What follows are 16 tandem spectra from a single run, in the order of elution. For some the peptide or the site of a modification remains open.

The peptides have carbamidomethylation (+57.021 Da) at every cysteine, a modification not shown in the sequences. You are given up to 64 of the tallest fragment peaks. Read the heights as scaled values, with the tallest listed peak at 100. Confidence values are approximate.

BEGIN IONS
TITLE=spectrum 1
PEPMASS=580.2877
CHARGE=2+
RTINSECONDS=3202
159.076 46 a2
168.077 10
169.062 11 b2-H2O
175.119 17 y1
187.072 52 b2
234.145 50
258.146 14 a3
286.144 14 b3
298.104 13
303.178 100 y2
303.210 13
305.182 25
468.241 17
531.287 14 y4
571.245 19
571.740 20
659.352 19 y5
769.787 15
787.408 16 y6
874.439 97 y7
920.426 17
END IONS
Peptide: DAVSQQLDQR
Probability correct: 0.99
Alternatives: none

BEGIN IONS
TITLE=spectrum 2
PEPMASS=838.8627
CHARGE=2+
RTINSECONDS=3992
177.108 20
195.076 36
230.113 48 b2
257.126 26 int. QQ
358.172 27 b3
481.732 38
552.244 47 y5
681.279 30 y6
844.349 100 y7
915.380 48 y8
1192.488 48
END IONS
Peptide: TQQQFEAYEGCTSK
Probability correct: 0.90
Alternatives: none

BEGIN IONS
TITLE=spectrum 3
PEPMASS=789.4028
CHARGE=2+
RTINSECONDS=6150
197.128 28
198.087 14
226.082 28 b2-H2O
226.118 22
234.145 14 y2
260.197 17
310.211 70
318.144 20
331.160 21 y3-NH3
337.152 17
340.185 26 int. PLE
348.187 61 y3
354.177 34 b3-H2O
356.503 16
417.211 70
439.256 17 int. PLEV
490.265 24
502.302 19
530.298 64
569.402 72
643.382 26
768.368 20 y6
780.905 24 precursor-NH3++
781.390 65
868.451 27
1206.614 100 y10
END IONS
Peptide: QDKPLEVCFINSK
Probability correct: 0.90
Alternatives: none

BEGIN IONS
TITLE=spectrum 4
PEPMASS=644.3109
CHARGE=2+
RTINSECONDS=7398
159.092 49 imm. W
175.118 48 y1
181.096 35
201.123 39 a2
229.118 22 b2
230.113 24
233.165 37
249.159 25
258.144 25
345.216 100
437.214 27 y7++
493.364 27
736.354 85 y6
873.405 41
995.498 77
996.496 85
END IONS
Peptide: VEWHFEDGLR
Probability correct: 0.90
Alternatives: none

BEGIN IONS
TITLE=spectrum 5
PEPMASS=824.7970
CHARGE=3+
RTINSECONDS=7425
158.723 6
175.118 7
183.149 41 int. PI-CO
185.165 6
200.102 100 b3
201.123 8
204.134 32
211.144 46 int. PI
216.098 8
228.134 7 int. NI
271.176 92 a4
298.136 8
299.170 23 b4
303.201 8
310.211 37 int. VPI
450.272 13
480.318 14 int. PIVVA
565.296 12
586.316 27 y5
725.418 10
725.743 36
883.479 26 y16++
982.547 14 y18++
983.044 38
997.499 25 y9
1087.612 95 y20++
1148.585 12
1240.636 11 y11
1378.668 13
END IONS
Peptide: AAGVPIVVAVNKIDKPEANPDNIK
Probability correct: 0.90
Alternatives: none

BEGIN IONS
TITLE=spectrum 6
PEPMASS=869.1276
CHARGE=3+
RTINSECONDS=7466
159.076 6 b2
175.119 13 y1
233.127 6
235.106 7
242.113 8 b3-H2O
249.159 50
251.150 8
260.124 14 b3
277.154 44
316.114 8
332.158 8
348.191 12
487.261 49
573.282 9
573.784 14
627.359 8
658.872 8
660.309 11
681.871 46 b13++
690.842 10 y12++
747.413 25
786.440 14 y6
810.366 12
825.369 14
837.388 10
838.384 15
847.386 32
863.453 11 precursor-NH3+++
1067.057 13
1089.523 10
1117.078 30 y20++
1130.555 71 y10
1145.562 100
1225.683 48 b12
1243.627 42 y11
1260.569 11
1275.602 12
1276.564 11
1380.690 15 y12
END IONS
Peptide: TGTLTSGRPQIIHLGGDDQEQLLR
Probability correct: 0.90
Alternatives: none

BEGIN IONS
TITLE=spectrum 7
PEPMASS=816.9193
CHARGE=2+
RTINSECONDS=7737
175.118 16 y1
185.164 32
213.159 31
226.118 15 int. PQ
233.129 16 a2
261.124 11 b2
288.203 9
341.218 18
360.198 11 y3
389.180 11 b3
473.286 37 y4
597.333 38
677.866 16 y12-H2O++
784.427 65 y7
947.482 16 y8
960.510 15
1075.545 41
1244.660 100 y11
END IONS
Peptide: YPQPSLYPVDIGQR
Probability correct: 0.99
Alternatives: none

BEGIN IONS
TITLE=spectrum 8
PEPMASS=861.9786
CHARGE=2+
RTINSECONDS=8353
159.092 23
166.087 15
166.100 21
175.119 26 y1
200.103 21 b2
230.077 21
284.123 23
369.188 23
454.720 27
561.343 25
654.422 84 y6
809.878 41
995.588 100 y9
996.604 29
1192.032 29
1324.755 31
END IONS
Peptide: QAAENTLNLNPVIGIR
Probability correct: 0.90
Alternatives: none

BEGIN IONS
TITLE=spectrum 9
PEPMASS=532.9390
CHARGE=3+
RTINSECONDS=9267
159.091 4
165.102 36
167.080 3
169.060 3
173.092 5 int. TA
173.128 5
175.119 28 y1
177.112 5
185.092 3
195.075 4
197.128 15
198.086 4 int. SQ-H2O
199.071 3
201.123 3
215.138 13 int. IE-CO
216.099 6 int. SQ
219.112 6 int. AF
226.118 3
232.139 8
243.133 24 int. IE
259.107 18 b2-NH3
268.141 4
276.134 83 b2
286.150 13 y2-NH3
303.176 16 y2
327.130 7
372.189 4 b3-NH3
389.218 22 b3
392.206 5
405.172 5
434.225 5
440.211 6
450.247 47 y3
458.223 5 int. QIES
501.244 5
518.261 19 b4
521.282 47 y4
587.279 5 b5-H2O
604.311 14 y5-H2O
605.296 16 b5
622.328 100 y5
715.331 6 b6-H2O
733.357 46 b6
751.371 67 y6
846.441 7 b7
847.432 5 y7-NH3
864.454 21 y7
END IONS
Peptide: FQIESQIETAFQR
Probability correct: 0.99
Alternatives: none

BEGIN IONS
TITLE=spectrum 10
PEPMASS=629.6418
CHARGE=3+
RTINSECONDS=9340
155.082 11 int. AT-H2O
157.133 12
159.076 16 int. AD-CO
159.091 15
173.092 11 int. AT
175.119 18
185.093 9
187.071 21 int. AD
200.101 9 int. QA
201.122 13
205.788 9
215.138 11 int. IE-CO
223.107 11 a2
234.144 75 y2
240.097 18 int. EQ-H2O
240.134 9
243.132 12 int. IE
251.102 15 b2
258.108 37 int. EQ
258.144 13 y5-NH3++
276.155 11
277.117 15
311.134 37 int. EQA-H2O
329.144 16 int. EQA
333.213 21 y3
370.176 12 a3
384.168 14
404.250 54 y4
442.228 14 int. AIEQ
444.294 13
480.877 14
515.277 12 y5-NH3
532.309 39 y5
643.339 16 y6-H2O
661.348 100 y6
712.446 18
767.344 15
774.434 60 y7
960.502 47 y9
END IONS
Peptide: YSFSQATAADAIEQAVSK
Probability correct: 0.90
Alternatives: none

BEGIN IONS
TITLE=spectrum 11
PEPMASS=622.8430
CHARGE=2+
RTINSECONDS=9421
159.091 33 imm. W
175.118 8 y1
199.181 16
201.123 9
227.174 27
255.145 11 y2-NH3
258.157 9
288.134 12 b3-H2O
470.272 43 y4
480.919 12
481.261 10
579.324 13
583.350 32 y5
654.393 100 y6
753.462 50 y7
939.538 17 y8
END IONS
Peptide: GTFWVALPTPR
Probability correct: 0.99
Alternatives: none

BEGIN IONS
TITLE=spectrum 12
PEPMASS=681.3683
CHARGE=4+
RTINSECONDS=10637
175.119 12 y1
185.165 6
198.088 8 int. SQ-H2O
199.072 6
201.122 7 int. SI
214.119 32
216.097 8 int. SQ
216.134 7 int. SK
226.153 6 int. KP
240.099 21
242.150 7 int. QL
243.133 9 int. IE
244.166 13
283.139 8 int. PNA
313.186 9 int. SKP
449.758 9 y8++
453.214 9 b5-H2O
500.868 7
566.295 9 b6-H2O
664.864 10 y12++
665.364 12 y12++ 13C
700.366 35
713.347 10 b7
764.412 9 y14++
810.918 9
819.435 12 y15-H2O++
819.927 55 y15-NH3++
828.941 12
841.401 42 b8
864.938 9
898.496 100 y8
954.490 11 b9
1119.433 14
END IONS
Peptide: TPNASIEQLLQQASQSKPEEAALLR
Probability correct: 0.90
Alternatives: none

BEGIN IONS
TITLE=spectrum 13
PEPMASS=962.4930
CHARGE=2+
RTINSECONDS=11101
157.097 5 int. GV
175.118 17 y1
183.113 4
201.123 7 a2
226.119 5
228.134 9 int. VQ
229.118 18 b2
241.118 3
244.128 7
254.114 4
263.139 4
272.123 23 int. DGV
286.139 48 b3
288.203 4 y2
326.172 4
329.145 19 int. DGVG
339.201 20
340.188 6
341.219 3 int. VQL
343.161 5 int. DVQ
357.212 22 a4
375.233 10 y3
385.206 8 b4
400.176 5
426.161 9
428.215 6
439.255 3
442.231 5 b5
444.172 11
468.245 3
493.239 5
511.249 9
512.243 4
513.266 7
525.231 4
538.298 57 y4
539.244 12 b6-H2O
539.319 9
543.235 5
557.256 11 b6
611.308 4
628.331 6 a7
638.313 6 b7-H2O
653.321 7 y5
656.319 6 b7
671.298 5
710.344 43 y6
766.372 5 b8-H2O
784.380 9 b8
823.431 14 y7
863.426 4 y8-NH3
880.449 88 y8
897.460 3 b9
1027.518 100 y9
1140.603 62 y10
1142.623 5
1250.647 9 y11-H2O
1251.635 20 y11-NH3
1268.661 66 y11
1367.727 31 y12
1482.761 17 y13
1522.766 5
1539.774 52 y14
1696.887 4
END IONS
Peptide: LDGVGDVQLFGLGDYSLR
Probability correct: 0.99
Alternatives: none

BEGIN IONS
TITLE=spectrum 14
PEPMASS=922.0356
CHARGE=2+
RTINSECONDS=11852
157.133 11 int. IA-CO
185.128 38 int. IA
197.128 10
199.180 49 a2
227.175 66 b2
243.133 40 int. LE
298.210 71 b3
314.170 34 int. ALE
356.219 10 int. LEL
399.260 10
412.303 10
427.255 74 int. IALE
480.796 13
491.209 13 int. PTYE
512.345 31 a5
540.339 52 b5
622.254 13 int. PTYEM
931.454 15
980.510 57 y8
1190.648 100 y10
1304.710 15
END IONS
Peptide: LIALELPLPTYEMVLK
Probability correct: 0.90
Alternatives: none

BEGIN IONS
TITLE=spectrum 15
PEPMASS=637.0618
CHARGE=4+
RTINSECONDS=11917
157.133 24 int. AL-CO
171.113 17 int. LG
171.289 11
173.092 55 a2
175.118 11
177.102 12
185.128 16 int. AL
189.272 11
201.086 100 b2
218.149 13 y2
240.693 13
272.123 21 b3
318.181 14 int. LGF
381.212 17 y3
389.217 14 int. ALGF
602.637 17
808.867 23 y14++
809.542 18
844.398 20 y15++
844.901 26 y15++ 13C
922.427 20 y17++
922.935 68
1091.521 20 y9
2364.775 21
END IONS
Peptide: AEALGFLGVAESATHHEMAELYAK
Probability correct: 0.90
Alternatives: none

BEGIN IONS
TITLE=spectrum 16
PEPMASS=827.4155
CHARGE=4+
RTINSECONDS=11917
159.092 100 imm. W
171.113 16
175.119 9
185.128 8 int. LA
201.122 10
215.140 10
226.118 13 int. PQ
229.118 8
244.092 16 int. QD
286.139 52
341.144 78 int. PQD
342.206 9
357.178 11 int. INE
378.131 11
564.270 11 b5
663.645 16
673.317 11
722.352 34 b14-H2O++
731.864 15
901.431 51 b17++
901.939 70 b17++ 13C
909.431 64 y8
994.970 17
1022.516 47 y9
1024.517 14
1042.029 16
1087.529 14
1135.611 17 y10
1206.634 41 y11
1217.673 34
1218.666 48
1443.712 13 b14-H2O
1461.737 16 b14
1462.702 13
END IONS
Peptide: IPDTHLVMHGSSSVPQDWLAIINEYGGEIK
Probability correct: 0.60
Alternatives: none

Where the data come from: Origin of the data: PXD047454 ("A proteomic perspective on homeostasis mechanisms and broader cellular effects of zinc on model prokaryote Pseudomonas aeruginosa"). Derived from Pseudomonas aeruginosa PAO1. Sample details: material: cells; medium: M9 minimal medium; time: 16 h (mid-log phase). The enzyme used for digestion was trypsin. The instrument used was Q Exactive.